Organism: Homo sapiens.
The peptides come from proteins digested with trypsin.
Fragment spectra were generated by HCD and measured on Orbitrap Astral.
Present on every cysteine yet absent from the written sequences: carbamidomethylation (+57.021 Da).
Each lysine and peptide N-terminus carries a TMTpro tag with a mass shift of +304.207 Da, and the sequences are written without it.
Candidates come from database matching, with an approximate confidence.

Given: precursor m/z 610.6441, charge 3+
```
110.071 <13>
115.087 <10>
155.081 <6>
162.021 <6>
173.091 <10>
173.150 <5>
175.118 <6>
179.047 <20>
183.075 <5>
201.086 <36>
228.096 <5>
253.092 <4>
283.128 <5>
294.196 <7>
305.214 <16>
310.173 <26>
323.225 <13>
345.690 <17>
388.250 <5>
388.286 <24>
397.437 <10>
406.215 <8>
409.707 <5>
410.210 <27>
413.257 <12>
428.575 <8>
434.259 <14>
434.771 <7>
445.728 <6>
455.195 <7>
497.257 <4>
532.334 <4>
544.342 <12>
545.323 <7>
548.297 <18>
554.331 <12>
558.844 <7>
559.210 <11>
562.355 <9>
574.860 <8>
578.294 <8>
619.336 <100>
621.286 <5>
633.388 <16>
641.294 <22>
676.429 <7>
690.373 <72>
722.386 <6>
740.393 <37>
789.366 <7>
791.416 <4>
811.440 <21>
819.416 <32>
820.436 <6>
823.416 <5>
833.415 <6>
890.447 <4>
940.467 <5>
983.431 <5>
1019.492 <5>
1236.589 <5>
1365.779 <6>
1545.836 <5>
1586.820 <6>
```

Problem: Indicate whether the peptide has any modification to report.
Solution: Nope.

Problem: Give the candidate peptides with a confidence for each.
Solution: GGEAAEAEAEKC (high)

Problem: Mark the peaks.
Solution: 179.047: y1; 305.214: tag ion; 406.215: y4^2+; 497.257: y6-H2O^2+; 548.297: b3; 619.336: b4; 633.388: int AEK; 690.373: b5; 722.386: y3-H2O; 740.393: y3; 791.416: a6; 811.440: y4; 819.416: b6; 890.447: b7; 940.467: y5; 1019.492: b8

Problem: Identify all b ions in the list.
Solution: b3, b4, b5, b6, b7 and b8.